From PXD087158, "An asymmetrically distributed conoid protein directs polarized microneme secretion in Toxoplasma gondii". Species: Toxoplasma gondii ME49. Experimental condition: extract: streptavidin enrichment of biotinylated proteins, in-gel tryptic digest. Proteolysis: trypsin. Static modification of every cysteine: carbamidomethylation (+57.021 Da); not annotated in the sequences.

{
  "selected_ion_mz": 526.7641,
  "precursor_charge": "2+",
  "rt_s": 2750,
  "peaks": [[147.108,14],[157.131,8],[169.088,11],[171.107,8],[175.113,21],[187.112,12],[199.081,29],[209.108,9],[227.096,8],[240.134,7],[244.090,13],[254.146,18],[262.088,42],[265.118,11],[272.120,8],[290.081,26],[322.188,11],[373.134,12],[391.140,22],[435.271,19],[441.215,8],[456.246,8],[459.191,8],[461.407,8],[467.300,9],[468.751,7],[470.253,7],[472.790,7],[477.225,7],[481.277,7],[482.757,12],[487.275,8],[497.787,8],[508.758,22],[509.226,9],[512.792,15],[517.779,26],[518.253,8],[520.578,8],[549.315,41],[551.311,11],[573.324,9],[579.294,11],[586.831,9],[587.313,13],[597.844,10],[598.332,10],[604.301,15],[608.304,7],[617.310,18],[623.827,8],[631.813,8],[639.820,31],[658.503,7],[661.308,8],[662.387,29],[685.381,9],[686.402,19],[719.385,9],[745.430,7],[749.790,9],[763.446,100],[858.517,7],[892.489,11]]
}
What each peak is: y2 +FR (322.188), y3 +L (435.271), y4 +N (549.315), y6 +TL (763.446), y7 +E (892.489), b2 +CE (290.081), y6-H2O (745.430), a2 (262.088), precursor-NH3++ (518.253)
Proposed peptide: CETLNLFR (99%)
Mods: only the fixed ones | Calculated monoisotopic mass: 1051.5121 Da | Explained intensity: 29% | Bond coverage: 5 of 7 | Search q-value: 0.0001 | Source protein: Transmembrane protein (TGME49_260810, A0A125YYD0) | Location: 24-31 | Organism: Toxoplasma gondii | Neutral mass: 1051.514 Da